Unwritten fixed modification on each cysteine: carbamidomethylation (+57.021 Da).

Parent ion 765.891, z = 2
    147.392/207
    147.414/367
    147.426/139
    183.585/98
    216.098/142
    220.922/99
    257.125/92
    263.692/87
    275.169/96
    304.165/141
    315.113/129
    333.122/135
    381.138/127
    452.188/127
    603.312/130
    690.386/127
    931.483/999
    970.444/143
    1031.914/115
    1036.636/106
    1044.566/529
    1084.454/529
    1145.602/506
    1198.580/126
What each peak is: 275.169 -> y_2; 603.312 -> y_5; 931.483 -> y_8; 1044.566 -> y_9; 1145.602 -> y_10; 257.125 -> b_3; 216.098 -> SQ internal
Ranking: {"AANETISQLNDVQK": "90%"}
PTMs: none; Chemical formula: C63H107N19O25; Theoretical neutral mass: 1529.7686 Da; Cleavages seen: 6 of 13; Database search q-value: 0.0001; From protein: Nucleoprotein TPR (LOC113495827, A0A7E5VQQ7); Protein's organism: Trichoplusia ni

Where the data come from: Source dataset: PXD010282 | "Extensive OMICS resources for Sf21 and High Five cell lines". The study's record names Spodoptera frugiperda and Trichoplusia ni. Experimental condition: strain: High Five; material: cells; extract: tryptic peptides, high pH reversed-phase prefractionated; method: MaxQuant Andromeda peak list, HCD FTMS. The digest was prepared with trypsin. The peak lists were processed by MaxQuant, which moves fragments of known charge to their 1+ m/z.